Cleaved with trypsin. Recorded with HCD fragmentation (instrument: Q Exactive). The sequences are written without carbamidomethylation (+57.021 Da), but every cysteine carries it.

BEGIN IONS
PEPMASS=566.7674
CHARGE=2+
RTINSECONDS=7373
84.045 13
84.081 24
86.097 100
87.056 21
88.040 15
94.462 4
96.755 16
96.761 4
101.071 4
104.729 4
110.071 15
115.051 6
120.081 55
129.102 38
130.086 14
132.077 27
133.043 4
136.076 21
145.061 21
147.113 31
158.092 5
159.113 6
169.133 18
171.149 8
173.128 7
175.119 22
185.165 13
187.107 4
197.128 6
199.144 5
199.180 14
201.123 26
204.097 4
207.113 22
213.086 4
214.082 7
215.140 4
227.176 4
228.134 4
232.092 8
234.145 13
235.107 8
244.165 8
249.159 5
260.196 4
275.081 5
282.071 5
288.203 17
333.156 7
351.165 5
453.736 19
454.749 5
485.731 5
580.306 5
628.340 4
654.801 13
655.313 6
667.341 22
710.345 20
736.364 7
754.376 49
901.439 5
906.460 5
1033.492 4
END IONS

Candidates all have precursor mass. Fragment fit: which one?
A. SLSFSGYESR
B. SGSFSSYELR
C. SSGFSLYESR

B, sequence SGSFSSYELR.

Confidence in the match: 0.99
What each peak is: [(84.045, "imm(E-H2O)"), (86.097, "imm(L/I)"), (120.081, "imm(F)"), (136.076, "imm(Y)"), (145.061, "b2+"), (158.092, "y1-NH3+"), (175.119, "y1+"), (204.097, "a3+"), (207.113, "int(SF-CO)"), (214.082, "b3-H2O+"), (232.092, "b3+"), (235.107, "int(SF)"), (288.203, "y2+"), (485.731, "y8-H2O++"), (580.306, "y4+"), (667.341, "y5+"), (736.364, "y6-H2O+"), (754.376, "y6+"), (901.439, "y7+")]